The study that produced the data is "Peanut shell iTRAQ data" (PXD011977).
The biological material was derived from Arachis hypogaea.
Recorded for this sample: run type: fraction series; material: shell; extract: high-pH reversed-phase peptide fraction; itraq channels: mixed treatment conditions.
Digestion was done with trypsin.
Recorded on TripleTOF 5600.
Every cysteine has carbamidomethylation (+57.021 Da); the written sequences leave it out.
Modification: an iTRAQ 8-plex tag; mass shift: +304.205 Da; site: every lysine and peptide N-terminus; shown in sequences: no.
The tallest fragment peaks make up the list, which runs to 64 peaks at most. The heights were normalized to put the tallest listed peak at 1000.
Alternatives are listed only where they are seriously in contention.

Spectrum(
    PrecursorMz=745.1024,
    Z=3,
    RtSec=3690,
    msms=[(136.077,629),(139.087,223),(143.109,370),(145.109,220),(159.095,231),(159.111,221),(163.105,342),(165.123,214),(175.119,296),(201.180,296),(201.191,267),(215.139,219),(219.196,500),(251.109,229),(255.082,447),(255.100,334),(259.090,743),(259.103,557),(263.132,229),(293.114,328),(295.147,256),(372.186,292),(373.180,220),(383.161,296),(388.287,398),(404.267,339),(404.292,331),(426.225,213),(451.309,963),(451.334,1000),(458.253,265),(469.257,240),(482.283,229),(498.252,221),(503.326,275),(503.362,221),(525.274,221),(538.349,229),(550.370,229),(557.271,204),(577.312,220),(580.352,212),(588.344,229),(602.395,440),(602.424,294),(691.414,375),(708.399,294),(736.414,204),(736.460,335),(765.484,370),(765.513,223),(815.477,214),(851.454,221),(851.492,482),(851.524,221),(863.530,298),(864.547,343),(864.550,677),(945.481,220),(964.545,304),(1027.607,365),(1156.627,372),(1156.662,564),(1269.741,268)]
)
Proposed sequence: VVVYVYELIDGEVK - 99%
Monoisotopic mass: 2232.2867 Da
Error: -0.6 ppm
Matched intensity: 21%
Backbone bonds with an ion: 8 of 13
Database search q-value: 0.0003
Measured neutral mass: 2232.285 Da
Marked peaks:
136.077,Y immonium
525.274,internal VYVY
602.424,b3
736.460,y4
765.484,b4
851.492,y5
864.550,b5
964.545,y6
1027.607,b6
1156.662,b7
1269.741,b8